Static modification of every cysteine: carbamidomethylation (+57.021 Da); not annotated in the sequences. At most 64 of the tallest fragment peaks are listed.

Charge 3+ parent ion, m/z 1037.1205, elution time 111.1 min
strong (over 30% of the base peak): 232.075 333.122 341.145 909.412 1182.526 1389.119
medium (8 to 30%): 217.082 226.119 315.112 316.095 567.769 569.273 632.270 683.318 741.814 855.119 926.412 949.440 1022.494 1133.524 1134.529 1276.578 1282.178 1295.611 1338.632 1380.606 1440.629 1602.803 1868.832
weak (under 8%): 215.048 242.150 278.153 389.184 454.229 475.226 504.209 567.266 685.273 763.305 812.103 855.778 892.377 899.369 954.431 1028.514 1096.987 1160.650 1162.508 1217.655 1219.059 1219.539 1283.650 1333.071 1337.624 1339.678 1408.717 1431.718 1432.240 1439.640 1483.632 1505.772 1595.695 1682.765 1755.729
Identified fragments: y2 +MK (278.15) | y4 +YQ (569.27) | y5 +N (683.32) | y7 +PE (909.41) | y8 +L (1022.49) | y9 +C (1182.53) | y10 +L (1295.61) | y13 +CNL (1682.77) | y17 2+ (1096.99) | y18 2+ +M (1162.51) | y19 2+ +L (1219.06) | y22 2+ +PQD (1389.12) | y22 3+ (926.41) | y23 2+ +T (1439.64) | b2 +CA (232.08) | b3 +T (333.12) | y3-NH3 (389.18) | y22-NH3 2+ (1380.61) | b3-H2O (315.11) | b8-H2O (899.37) | internal PQ (226.12) | internal PQD (341.15) | internal PQDL (454.23) | internal PENY (504.21) | internal PENYQ (632.27) | internal PENYQM (763.31)
What it could be:
  CATPQDLMNMQHCNLLCLPENYQMK	firm, 99%
Modifications: only the fixed ones | Chemical formula: C128H205N37O41S6 | Matched intensity: 61% | Species: Nematostella vectensis | Precursor neutral mass: 3108.340 Da | Stretches of unproven order: C1-A2, P4-D6, N9-H12, C13-L15, P19-E20, Y22-Q23, M24-K25

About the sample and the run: Sample origin: Nematostella vectensis. Digestion protease: trypsin. Instrument: Q Exactive; fragmentation: HCD.